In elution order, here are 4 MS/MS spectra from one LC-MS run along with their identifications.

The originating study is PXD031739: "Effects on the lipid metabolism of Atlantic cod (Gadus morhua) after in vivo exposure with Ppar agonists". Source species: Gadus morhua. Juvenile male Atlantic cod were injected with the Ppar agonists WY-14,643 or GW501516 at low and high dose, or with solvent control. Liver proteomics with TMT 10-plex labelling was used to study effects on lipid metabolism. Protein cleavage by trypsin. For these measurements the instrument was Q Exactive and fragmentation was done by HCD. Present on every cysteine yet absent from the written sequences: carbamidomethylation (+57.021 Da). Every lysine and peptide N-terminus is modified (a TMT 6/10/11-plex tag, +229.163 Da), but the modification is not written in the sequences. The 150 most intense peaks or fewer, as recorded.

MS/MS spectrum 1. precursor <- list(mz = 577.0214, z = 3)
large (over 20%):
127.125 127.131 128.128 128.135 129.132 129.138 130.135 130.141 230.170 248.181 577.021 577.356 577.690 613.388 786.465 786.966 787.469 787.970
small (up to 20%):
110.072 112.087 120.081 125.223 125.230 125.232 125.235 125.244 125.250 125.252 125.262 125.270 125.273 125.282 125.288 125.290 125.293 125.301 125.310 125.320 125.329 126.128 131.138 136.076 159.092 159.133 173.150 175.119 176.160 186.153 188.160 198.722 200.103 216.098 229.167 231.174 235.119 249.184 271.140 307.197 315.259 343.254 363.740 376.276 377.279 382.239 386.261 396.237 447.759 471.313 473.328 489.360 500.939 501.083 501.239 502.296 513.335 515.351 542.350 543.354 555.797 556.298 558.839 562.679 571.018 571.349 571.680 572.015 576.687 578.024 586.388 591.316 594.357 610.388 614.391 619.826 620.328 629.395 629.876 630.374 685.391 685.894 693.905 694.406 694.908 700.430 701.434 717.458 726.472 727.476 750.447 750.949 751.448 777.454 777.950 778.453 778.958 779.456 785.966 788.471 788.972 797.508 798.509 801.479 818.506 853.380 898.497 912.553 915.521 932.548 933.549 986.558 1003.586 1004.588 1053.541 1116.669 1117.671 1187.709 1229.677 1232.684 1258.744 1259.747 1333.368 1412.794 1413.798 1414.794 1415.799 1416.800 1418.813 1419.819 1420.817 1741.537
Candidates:
1) IQAALANTANKR | very high
Annotated peaks:
* 175.12 = y1
* 717.46 = y4
* 818.51 = y5
* 932.55 = y6
* 1003.59 = y7
* 502.30 = y7^2
* 1116.67 = y8
* 558.84 = y8^2
* 1187.71 = y9
* 594.36 = y9^2
* 1258.74 = y10
* 629.88 = y10^2
* 693.91 = y11^2
* 343.25 = b1
* 471.31 = b2
* 542.35 = b3
* 613.39 = b4
* 726.47 = b5
* 797.51 = b6
* 515.35 = y2-NH3
* 629.40 = y3-NH3
* 700.43 = y4-NH3
* 801.48 = y5-NH3
* 915.52 = y6-NH3
* 986.56 = y7-NH3
* 685.39 = y11-NH3^2
* 315.26 = a1
* 571.02 = p-H2O^3
* 571.35 = p-NH3^3
* 577.02 = p^3
* 271.14 = int QAA
* 112.09 = R-NH3 immonium
* 230.17 = whole tag
* 126.13 = reporter
* 127.13 = reporter
* 127.13 = reporter
* 128.13 = reporter
* 128.14 = reporter
* 129.13 = reporter
* 129.14 = reporter
* 130.14 = reporter
* 130.14 = reporter
* 131.14 = reporter
* 231.17 = whole tag isotope
* 543.35 = b3 isotope
* 571.68 = p-NH3^3 isotope
* 572.02 = p-NH3^3 2nd isotope
* 577.36 = p^3 isotope
* 577.69 = p^3 2nd isotope
* 578.02 = p^3 3rd isotope
* 614.39 = b4 isotope
* 630.37 = y10^2 isotope
* 685.89 = y11-NH3^2 isotope
* 694.41 = y11^2 isotope
* 694.91 = y11^2 2nd isotope
* 701.43 = y4-NH3 isotope
* 727.48 = b5 isotope
* 798.51 = b6 isotope
* 933.55 = y6 isotope
* 1004.59 = y7 isotope
* 1117.67 = y8 isotope
* 1259.75 = y10 isotope

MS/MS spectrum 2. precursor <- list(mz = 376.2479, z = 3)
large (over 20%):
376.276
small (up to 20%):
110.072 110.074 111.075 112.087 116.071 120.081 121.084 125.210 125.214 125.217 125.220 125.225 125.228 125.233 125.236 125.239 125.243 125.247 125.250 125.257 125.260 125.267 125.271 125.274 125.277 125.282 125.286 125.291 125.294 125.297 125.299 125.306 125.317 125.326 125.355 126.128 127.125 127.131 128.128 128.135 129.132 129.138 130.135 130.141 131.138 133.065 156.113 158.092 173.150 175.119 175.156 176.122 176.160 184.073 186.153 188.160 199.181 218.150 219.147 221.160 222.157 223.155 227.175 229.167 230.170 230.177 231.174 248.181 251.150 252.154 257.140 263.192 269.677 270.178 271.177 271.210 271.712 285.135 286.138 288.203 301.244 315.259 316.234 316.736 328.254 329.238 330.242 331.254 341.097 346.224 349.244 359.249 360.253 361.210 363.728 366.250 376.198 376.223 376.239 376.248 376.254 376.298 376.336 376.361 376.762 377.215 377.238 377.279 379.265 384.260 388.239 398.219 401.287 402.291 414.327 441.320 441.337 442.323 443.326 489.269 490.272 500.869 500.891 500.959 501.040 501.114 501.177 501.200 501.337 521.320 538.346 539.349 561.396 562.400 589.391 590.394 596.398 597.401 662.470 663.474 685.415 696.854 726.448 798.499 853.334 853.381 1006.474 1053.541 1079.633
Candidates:
1) VLFHLLR | very high
Annotated peaks:
* 175.12 = y1
* 288.20 = y2
* 401.29 = y3
* 538.35 = y4
* 269.68 = y4^2
* 685.42 = y5
* 798.50 = y6
* 329.24 = b1
* 442.32 = b2
* 589.39 = b3
* 726.45 = b4
* 363.73 = b4^2
* 158.09 = y1-NH3
* 271.18 = y2-NH3
* 384.26 = y3-NH3
* 521.32 = y4-NH3
* 301.24 = a1
* 414.33 = a2
* 561.40 = a3
* 376.25 = p^3
* 199.18 = int LL-CO
* 223.16 = int HL-CO
* 227.18 = int LL
* 251.15 = int HL
* 257.14 = int FH-CO
* 285.14 = int FH
* 398.22 = int LFH
* 110.07 = H immonium
* 112.09 = R-NH3 immonium
* 120.08 = F immonium
* 230.17 = whole tag
* 126.13 = reporter
* 127.13 = reporter
* 127.13 = reporter
* 128.13 = reporter
* 128.14 = reporter
* 129.13 = reporter
* 129.14 = reporter
* 130.14 = reporter
* 130.14 = reporter
* 131.14 = reporter
* 111.08 = H immonium isotope
* 121.08 = F immonium isotope
* 176.12 = y1 isotope
* 231.17 = whole tag isotope
* 252.15 = int HL isotope
* 270.18 = y4^2 isotope
* 330.24 = b1 isotope
* 402.29 = y3 isotope
* 443.33 = b2 isotope
* 539.35 = y4 isotope
* 562.40 = a3 isotope
* 590.39 = b3 isotope

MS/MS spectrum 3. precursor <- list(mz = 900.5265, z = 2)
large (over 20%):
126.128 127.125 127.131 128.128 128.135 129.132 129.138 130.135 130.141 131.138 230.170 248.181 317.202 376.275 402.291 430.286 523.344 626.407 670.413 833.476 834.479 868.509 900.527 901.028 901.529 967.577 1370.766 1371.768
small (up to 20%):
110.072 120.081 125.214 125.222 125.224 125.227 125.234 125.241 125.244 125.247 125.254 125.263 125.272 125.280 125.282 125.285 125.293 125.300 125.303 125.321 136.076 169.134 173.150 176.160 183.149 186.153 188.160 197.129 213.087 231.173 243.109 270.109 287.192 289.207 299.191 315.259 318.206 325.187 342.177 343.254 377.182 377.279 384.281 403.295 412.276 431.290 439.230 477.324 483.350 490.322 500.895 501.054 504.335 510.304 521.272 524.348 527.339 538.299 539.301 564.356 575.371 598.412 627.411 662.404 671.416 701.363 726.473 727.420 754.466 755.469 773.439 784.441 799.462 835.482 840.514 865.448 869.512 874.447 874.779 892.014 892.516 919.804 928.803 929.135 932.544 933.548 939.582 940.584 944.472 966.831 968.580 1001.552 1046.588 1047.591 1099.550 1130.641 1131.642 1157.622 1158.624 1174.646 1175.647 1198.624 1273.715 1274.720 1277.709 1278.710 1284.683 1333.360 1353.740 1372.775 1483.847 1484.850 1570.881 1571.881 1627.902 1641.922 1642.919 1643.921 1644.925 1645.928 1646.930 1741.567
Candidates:
1) SLPVQNVYFFK | very high
Annotated peaks:
* 376.28 = y1
* 523.34 = y2
* 670.41 = y3
* 833.48 = y4
* 932.54 = y5
* 1046.59 = y6
* 1174.65 = y7
* 1273.72 = y8
* 1370.77 = y9
* 1483.85 = y10
* 317.20 = b1
* 430.29 = b2
* 527.34 = b3
* 626.41 = b4
* 754.47 = b5
* 868.51 = b6
* 967.58 = b7
* 1130.64 = b8
* 1277.71 = b9
* 1157.62 = y7-NH3
* 1353.74 = y9-NH3
* 412.28 = b2-H2O
* 289.21 = a1
* 402.29 = a2
* 598.41 = a4
* 726.47 = a5
* 840.51 = a6
* 939.58 = a7
* 892.01 = p-NH3^2
* 900.53 = p^2
* 169.13 = int PV-CO
* 197.13 = int PV
* 243.11 = int QN
* 325.19 = int PVQ
* 342.18 = int VQN
* 377.18 = int NVY
* 439.23 = int PVQN
* 538.30 = int PVQNV
* 701.36 = int PVQNVY
* 120.08 = F immonium
* 136.08 = Y immonium
* 230.17 = whole tag
* 126.13 = reporter
* 127.13 = reporter
* 127.13 = reporter
* 128.13 = reporter
* 128.14 = reporter
* 129.13 = reporter
* 129.14 = reporter
* 130.14 = reporter
* 130.14 = reporter
* 131.14 = reporter
* 231.17 = whole tag isotope
* 318.21 = b1 isotope
* 377.28 = y1 isotope
* 403.30 = a2 isotope
* 431.29 = b2 isotope
* 524.35 = y2 isotope
* 539.30 = int PVQNV isotope
* 627.41 = b4 isotope
* 671.42 = y3 isotope
* 755.47 = b5 isotope
* 834.48 = y4 isotope
* 835.48 = y4 2nd isotope
* 869.51 = b6 isotope
* 892.52 = p-NH3^2 isotope
* 901.03 = p^2 isotope
* 901.53 = p^2 2nd isotope
* 933.55 = y5 isotope
* 940.58 = a7 isotope
* 968.58 = b7 isotope
* 1047.59 = y6 isotope
* 1131.64 = b8 isotope
* 1158.62 = y7-NH3 isotope
* 1175.65 = y7 isotope
* 1274.72 = y8 isotope
* 1278.71 = b9 isotope
* 1371.77 = y9 isotope
* 1372.78 = y9 2nd isotope
* 1484.85 = y10 isotope

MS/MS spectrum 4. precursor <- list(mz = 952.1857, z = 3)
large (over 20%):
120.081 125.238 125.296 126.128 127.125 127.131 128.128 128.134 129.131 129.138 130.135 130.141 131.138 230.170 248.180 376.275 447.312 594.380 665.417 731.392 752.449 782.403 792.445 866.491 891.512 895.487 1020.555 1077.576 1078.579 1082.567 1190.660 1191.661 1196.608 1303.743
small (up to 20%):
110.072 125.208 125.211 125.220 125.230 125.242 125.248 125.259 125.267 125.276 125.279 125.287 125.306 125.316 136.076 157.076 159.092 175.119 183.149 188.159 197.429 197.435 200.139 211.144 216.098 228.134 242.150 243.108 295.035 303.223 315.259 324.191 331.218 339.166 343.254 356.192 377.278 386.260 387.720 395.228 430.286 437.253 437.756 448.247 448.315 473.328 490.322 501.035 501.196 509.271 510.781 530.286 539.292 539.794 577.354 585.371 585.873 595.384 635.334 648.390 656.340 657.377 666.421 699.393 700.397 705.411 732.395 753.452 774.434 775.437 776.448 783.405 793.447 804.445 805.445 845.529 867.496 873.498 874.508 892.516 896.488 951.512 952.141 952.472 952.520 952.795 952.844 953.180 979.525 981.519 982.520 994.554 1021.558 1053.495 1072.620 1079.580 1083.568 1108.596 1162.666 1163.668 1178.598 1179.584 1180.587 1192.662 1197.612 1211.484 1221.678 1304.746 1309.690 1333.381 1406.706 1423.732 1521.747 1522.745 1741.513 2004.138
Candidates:
1) LFSAGSVEGILQNLNTDNSAFAK | very high
Annotated peaks:
* 376.28 = y1
* 447.31 = y2
* 594.38 = y3
* 665.42 = y4
* 752.45 = y5
* 866.49 = y6
* 981.52 = y7
* 1082.57 = y8
* 1196.61 = y9
* 1309.69 = y10
* 1423.73 = y11
* 343.25 = b1
* 490.32 = b2
* 577.35 = b3
* 648.39 = b4
* 705.41 = b5
* 792.45 = b6
* 891.51 = b7
* 1020.56 = b8
* 1077.58 = b9
* 1190.66 = b10
* 1303.74 = b11
* 430.29 = y2-NH3
* 1178.60 = y9-H2O
* 1179.58 = y9-NH3
* 1406.71 = y11-NH3
* 774.43 = b6-H2O
* 873.50 = b7-H2O
* 315.26 = a1
* 1162.67 = a10
* 200.14 = int NL-CO
* 216.10 = int NT
* 228.13 = int NL
* 242.15 = int LQ
* 243.11 = int QN
* 356.19 = int LQN
* 120.08 = F immonium
* 230.17 = whole tag
* 126.13 = reporter
* 127.13 = reporter
* 127.13 = reporter
* 128.13 = reporter
* 128.13 = reporter
* 129.13 = reporter
* 129.14 = reporter
* 130.14 = reporter
* 130.14 = reporter
* 131.14 = reporter
* 377.28 = y1 isotope
* 448.32 = y2 isotope
* 595.38 = y3 isotope
* 666.42 = y4 isotope
* 753.45 = y5 isotope
* 775.44 = b6-H2O isotope
* 793.45 = b6 isotope
* 867.50 = y6 isotope
* 874.51 = b7-H2O isotope
* 892.52 = b7 isotope
* 982.52 = y7 isotope
* 1021.56 = b8 isotope
* 1078.58 = b9 isotope
* 1079.58 = b9 2nd isotope
* 1083.57 = y8 isotope
* 1163.67 = a10 isotope
* 1180.59 = y9-NH3 isotope
* 1191.66 = b10 isotope
* 1192.66 = b10 2nd isotope
* 1197.61 = y9 isotope
* 1304.75 = b11 isotope